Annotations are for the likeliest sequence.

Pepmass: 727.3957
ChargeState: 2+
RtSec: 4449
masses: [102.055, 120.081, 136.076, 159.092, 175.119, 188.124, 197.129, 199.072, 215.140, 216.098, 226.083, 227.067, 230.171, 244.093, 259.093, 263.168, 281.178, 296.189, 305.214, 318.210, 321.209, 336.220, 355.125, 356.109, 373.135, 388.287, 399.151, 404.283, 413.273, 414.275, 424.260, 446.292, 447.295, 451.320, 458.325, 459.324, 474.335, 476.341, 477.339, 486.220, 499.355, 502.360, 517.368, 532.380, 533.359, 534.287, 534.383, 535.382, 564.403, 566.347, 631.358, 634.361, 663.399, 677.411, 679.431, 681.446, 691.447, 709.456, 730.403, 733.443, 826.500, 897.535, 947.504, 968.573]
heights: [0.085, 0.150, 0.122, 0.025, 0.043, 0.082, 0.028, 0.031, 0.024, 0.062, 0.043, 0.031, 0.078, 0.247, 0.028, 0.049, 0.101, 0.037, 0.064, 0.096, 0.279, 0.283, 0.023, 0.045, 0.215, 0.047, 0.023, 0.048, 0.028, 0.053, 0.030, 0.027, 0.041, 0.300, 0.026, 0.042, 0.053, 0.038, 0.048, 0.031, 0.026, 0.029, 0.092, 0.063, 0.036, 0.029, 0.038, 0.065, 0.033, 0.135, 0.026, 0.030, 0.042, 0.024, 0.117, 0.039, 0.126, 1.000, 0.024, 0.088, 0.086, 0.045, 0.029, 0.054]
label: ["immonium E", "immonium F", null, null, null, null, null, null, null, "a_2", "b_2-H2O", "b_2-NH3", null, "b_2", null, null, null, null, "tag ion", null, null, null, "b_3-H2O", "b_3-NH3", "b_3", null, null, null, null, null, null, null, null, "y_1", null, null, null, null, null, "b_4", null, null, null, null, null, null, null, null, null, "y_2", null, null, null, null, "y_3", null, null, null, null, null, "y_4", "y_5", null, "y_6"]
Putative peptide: NEEIAAFLDK[TMTpro] (99%)
Modified residues: a TMTpro tag on K10; Formula: C59[13C]7H105N13[15N]2O21; Calculated monoisotopic mass: 1452.7785 Da; Mass error: -1.1 ppm; Intensity explained: 32%; Cleavages seen: 8 of 9; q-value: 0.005; Precursor neutral mass: 1452.777 Da; Stretches of unproven order: N1-E2

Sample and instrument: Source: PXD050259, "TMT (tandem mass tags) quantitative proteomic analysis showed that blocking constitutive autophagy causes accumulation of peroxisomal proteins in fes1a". Species sampled: Arabidopsis thaliana. Conditions of this sample: material: seedlings; medium: MS solid medium. Cleavage enzyme: trypsin. Instrument and fragmentation method: Q Exactive HF, HCD.